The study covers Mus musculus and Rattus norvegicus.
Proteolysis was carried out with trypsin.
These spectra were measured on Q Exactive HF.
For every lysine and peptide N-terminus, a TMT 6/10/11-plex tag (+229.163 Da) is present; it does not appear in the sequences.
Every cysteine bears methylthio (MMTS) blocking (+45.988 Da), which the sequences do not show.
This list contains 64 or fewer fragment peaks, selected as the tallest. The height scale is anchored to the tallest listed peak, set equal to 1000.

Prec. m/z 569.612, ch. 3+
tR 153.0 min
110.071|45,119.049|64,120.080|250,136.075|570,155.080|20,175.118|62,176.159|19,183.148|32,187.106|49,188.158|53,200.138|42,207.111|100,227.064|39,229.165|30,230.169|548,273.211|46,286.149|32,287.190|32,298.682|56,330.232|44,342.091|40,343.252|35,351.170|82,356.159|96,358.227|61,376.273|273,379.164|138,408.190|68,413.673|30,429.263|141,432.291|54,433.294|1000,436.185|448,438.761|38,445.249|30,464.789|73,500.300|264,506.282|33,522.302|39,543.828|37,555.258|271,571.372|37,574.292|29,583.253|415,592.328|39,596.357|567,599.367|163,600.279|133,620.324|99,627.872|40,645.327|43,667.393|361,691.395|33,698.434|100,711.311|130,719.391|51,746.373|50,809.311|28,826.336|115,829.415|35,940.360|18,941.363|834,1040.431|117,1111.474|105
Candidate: CGFQDDVAYGK
Confidence in the match: very strong
Modified residues: only the fixed ones | Calculated monoisotopic mass: 1705.8210 Da | Backbone bonds with an ion: 10 of 10 | Measured neutral mass: 1705.814 Da | Residues the ladder does not order: none
Labelled peaks: 433.294 (y2), 941.363 (b6), 136.075 (immonium Y), 596.357 (y3), 230.169 (intact tag), 436.185 (b2), 583.253 (b3), 667.393 (y4), 376.273 (y1), 555.258 (a3), 120.080 (immonium F), 379.164 (b1), 711.311 (b4), 1040.431 (b7), 826.336 (b5), 1111.474 (b8), 351.170 (a1), 408.190 (a2), 298.682 (y3^2), 809.311 (b5-NH3)